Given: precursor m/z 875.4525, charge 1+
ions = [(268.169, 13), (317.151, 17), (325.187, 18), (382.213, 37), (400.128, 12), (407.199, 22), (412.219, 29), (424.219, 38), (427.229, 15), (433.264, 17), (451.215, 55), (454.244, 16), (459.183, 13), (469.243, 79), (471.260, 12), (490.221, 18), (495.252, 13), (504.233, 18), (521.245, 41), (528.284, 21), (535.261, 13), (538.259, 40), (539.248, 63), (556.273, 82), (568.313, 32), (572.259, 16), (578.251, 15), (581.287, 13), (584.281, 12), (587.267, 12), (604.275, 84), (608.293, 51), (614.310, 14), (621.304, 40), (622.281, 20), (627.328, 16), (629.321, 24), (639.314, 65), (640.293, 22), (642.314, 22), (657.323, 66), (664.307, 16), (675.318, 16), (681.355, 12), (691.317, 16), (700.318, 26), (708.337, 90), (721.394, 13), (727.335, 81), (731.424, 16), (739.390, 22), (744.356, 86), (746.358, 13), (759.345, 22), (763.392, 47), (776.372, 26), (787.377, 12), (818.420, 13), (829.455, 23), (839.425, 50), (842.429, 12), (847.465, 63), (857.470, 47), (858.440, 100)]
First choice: GPLNSSTSL (99%)
Formula: C36H62N10O15
Monoisotopic mass: 874.4396 Da
Precursor mass error: +6.4 ppm
Matched intensity: 46%
Source protein: Histone-lysine N-methyltransferase 2A (KMT2A, Q03164)
Protein positions: 2248-2256
Observed mass: 874.445 Da
Order not shown by the fragments: none
Ions assigned: 858.440 parent-NH3, 744.356 b8, 556.273 b6, 727.335 b8-NH3, 469.243 b5, 657.323 b7, 639.314 b7-H2O, 539.248 b6-NH3, 608.293 y6, 857.470 parent-H2O, 538.259 b6-H2O, 382.213 b4, 412.219 internal PLNS, 629.321 a7, 640.293 b7-NH3, 528.284 a6, 325.187 internal PLN, 268.169 b3, 721.394 y7, 818.420 y8

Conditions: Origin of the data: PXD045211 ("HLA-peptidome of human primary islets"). Species of origin: Homo sapiens. Islets lysed by bead beating in IGEPAL buffer; HLA-I complexes immunoprecipitated with W6/32 beads, peptides acid-eluted, 5 kDa filtered, C18 cleaned; nanoElute Aurora C18 60 min gradient on timsTOF SCP, DDA-PASEF. The experiment did not involve protease digestion of the sample. The measurements were made on timsTOF SCP.